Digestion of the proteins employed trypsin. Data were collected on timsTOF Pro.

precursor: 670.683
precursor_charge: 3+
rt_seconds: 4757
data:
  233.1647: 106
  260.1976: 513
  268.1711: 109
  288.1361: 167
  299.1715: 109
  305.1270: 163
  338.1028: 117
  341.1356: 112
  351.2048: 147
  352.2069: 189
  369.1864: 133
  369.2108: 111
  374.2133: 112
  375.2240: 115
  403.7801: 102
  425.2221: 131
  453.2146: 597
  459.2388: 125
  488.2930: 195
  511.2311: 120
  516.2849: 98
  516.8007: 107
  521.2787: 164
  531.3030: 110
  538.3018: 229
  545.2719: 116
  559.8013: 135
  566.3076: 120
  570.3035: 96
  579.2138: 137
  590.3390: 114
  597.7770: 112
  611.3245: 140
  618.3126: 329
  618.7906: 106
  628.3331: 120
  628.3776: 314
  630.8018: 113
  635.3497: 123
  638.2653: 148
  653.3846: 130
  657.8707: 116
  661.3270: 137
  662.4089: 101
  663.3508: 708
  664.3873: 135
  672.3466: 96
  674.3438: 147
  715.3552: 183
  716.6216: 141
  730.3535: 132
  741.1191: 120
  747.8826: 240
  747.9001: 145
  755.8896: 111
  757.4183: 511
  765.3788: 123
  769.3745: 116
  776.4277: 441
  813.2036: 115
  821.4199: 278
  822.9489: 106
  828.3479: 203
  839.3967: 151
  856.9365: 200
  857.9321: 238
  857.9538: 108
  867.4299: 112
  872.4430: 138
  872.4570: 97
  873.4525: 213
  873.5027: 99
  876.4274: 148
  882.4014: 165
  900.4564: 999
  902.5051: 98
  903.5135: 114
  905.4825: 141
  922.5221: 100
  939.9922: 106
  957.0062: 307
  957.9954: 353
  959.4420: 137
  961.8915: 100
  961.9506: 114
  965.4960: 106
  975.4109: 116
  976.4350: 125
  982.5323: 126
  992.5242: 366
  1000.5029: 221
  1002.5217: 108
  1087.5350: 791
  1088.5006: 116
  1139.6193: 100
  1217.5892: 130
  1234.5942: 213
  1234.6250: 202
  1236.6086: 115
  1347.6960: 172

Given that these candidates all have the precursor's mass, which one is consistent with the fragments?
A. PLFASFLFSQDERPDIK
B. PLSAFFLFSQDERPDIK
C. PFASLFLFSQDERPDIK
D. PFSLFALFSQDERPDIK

Which one? B, PLSAFFLFSQDERPDIK.

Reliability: almost certain, 99%
Fragment annotation:
ion	m/z
y2	260.20
b4-H2O	351.20
int. RPD	369.19
b4	369.21
y3	375.22
int. SAFF	453.21
b5	516.28
y5	628.38
b6	663.35
y11^2	674.34
y12^2	747.88
y6	757.42
b7	776.43
y13^2	821.42
y14^2	856.94
y7	872.44
y15^2	900.46
b8-H2O	905.48
y16^2	957.01
b9-H2O	992.52
y8	1000.50
y9	1087.54
y10-NH3	1217.59
y10	1234.59
b11-NH3	1236.61
y11	1347.70